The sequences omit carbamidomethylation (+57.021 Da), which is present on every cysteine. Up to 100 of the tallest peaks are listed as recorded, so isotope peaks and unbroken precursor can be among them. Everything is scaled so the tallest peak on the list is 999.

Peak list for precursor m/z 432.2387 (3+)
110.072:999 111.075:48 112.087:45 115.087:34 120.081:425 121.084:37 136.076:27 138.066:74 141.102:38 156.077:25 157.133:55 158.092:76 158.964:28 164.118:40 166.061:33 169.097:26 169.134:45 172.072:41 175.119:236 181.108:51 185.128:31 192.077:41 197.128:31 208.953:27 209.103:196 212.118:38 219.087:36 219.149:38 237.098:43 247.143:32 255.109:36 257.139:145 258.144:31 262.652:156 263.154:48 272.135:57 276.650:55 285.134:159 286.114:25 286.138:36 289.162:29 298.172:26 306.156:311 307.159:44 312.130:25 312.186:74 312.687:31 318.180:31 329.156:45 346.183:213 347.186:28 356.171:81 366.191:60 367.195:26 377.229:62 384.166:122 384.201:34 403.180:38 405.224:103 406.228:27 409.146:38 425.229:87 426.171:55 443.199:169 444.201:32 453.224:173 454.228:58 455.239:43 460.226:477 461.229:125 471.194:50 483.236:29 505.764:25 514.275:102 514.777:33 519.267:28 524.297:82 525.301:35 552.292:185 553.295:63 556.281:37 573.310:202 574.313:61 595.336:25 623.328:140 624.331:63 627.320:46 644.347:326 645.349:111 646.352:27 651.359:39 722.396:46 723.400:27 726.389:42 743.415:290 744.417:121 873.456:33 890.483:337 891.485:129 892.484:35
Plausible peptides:
  VPAHFVALNGNR 99%
Precursor error: +0.1 ppm | Bond coverage: 10 of 11 | Order taken from the database: V1-P2
Ions assigned:
* 110.072 = immonium H
* 460.226 = y4
* 120.081 = immonium F
* 890.483 = y8
* 644.347 = y6
* 306.156 = PAH internal
* 743.415 = y7
* 175.119 = y1
* 346.183 = y3
* 573.310 = y5
* 209.103 = AH internal
* 552.292 = b5
* 453.224 = PAHF internal
* 443.199 = y4-NH3
* 285.134 = HF internal
* 257.139 = HF-CO internal
* 623.328 = PAHFVA internal
* 891.485 = y8 isotope
* 461.229 = y4 isotope
* 744.417 = y7 isotope
* 645.349 = y6 isotope
* 405.224 = b4
* 514.275 = y9++
* 524.297 = a5
* 356.171 = AHF internal
* 158.092 = y1-NH3
* 553.295 = b5 isotope
* 624.331 = PAHFVA internal isotope
* 377.229 = a4
* 574.313 = y5 isotope
* 454.228 = PAHF internal isotope
* 272.135 = y2-NH3
* 157.133 = AL-CO internal
* 276.650 = b5++
* 181.108 = AH-CO internal
* 111.075 = immonium H isotope
* 722.396 = b7
* 627.320 = y6-NH3
* 112.087 = immonium R-NH3
* 329.156 = y3-NH3
* 169.134 = a2
* 307.159 = PAH internal isotope
* 455.239 = AHFV internal
* 726.389 = y7-NH3
* 172.072 = NG internal
* 651.359 = b6
* 219.149 = FV-CO internal
* 141.102 = PA-CO internal
* 121.084 = immonium F isotope
* 556.281 = y5-NH3
* 286.138 = HF internal isotope
* 525.301 = a5 isotope
* 892.484 = y8 2nd isotope
* 384.201 = HFV internal
* 873.456 = y8-NH3
* 514.777 = y9++ isotope
* 247.143 = FV internal
* 444.201 = y4-NH3 isotope
* 185.128 = AL internal
* 258.144 = HF-CO internal isotope
* 197.128 = b2
* 318.180 = FVA internal
* 289.162 = y2
* 347.186 = y3 isotope
* 646.352 = y6 2nd isotope
* 723.400 = b7 isotope
* 406.228 = b4 isotope
* 169.097 = PA internal
* 286.114 = NGN internal
* 505.764 = y9-NH3++

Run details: The sample material stems from Mus musculus. The study used heparin affinity proteomics to identify heparin-binding proteins in pancreas and plasma of normal mice and mice with caerulein-induced acute pancreatitis. This dataset covers the heparin-bound fraction of plasma from normal mice and mice with acute pancreatitis. Citrated plasma diluted, heparin affinity chromatography, 2 M NaCl eluate adsorbed on StrataClean beads, on-bead trypsin digestion, yeast enolase spike; nanoLC C18 2 h gradient, Q Exactive top10 data-dependent acquisition, Top3 label-free quantification. Recorded for this sample: strain: CD1; material: plasma; extract: heparin-bound fraction; health: normal pancreas. Peptides were generated by digestion with trypsin. Instrument for these spectra: Q Exactive.